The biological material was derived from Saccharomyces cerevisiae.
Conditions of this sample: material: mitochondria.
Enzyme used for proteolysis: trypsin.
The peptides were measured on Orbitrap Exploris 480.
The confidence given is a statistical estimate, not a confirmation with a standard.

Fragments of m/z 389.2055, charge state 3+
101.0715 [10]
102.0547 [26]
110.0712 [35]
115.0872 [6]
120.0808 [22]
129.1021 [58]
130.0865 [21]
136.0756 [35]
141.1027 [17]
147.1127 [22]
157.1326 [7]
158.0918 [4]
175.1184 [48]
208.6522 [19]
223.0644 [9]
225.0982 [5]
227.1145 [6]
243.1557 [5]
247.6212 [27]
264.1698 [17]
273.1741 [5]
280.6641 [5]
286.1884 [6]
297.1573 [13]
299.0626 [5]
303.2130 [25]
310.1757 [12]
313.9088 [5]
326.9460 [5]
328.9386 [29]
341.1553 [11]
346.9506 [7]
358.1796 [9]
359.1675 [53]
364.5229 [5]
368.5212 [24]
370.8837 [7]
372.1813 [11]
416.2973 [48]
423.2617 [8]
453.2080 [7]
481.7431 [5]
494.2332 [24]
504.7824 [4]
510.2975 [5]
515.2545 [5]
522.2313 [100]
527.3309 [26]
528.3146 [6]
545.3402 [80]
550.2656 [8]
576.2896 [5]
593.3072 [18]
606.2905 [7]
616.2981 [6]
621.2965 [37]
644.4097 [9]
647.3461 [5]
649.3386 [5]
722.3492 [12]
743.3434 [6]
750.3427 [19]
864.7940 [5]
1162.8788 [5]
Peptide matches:
  K(cam)EGFSHLYK (40%)
  KE(cam)GFSHLYK (15%)
  (cam)-KEGFSHLYK (15%)
  anything else (30%)
Localization is not certain.
Precursor neutral mass: 1164.595 Da
Peak annotations under the best match: 147.1127: y_1 | 310.1757: y_2 | 423.2617: y_3 | 280.6641: y_4++ | 647.3461: y_5 | 372.1813: b_3 | 606.2905: b_5 | 743.3434: b_6 | 129.1021: y_1-H2O | 130.0865: y_1-NH3 | 481.7431: y_8-H2O++ | 297.1573: b_2-H2O | 102.0547: imm. E | 110.0712: imm. H | 120.0808: imm. F | 136.0756: imm. Y